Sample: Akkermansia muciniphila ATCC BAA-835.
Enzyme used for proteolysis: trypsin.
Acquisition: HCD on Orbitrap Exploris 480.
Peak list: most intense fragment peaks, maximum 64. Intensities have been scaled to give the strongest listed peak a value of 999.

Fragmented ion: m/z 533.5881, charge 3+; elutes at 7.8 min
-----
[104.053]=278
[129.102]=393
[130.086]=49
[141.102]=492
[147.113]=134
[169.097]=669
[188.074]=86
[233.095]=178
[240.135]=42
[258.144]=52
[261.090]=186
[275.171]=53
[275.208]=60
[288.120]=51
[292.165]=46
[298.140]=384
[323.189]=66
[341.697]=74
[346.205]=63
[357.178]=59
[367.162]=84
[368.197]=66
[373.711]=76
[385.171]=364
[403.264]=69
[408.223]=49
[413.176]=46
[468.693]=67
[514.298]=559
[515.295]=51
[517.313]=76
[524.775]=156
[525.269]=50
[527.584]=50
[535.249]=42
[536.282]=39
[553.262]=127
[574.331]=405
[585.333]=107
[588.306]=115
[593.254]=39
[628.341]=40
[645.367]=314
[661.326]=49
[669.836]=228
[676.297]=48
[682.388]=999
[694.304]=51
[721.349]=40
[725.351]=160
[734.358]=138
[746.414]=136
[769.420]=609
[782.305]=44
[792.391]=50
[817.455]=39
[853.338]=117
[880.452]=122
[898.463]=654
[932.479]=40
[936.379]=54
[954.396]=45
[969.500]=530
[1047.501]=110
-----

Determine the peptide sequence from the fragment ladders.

With a charge of 3+, the precursor at m/z 533.5881 amounts to 1597.742 Da as a neutral molecule.

Reading from the C-terminal end, the y series starts at water plus a proton (19.018):
y1 147.113: +128.095 = K
y2 275.208: +128.095 = K
y? 403.264: +128.056 = maybe Q, or A + G; order not shown
y? 517.313: +114.049 = N
y? 574.331: +57.018 = G
y? 645.367: +71.036 = A
y? 746.414: +101.047 = T
y? 817.455: +71.041 = A
y? 932.479: +115.024 = D
y? 1047.501: +115.022 = D
MH+ minus the last y ion: 551.25 = a stretch of undetermined residues

Stepping through the b ions from the N-terminus, beginning from a proton (1.007):
b2 261.090: +260.083 = maybe E + M; order not shown
b? 782.305: +521.215 = a stretch of undetermined residues
b? 853.338: +71.033 = A
b? 954.396: +101.058 = T

Given the precursor mass, the b ion at 261.090 and the y ion at 1047.501 break bonds that are 291.17 apart: maybe K + Y; order not shown

Reading, N- to C-terminus: [260.083 Da][291.17 Da]DDATAGN[128.056 Da]KK (unresolved stretches are given as masses).

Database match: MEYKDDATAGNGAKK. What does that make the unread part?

ME accounts for the 260.083 gap (calc. 260.083).
YK accounts for the 291.17 gap (calc. 291.158).
GA accounts for the 128.056 gap (calc. 128.059).
The peptide's calculated mass is 1597.741 Da.

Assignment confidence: 99%
Peak labels: 574.33 (y6), 129.10 (y1-H2O), 645.37 (y7), 104.05 (immonium M), 669.84 (y13++), 261.09 (b2), 233.10 (a2), 725.35 (y14-H2O++), 734.36 (y14++), 746.41 (y8), 147.11 (y1), 853.34 (b7), 588.31 (y12++), 1047.50 (y11), 373.71 (y8++), 517.31 (y5), 403.26 (y4), 468.69 (b8-H2O++), 323.19 (y7++), 275.21 (y2), 936.38 (b8-H2O), 288.12 (internal DAT), 527.58 (parent-H2O+++), 661.33 (y13-NH3++), 130.09 (y1-NH3), 954.40 (b8), 782.31 (b6), 628.34 (y7-NH3), 932.48 (y10), 817.46 (y9)